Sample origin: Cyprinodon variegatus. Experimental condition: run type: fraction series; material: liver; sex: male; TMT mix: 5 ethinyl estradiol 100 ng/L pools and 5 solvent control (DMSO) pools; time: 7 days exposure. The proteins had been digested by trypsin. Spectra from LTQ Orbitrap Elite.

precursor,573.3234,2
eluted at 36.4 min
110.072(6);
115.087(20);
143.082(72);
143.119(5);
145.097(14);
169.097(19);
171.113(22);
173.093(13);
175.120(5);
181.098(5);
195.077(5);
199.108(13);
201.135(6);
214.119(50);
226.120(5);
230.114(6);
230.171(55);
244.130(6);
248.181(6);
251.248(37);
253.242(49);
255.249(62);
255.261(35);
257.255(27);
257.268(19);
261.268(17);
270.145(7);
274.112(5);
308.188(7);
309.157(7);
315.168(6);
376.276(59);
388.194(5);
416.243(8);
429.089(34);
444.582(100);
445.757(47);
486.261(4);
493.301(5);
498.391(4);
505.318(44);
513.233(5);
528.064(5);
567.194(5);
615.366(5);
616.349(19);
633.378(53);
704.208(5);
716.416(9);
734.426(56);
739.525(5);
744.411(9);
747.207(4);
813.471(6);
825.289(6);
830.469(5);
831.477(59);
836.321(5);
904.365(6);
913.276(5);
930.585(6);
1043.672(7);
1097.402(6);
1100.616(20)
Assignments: 115.09 = a(2); 143.08 = b(2); 214.12 = b(3); 226.12 = int AAT-H2O; 230.17 = cleaved tag; 244.13 = int AAT; 270.15 = int ATP; 315.17 = b(4); 376.28 = y(1); 416.24 = y(5)^2; 505.32 = y(2); 615.37 = y(3)-H2O; 616.35 = y(3)-NH3; 633.38 = y(3); 716.42 = y(4)-H2O; 734.43 = y(4); 813.47 = y(5)-H2O; 831.48 = y(5)
Ranked matches: {"AAATPTQEK(tmt)": "almost certain"}
Molecular formula: C46[13C]4H85N12[15N]O17
Monoisotopic mass: 1144.6291 Da
Precursor error: +2.8 ppm
Bond coverage: 7 of 8
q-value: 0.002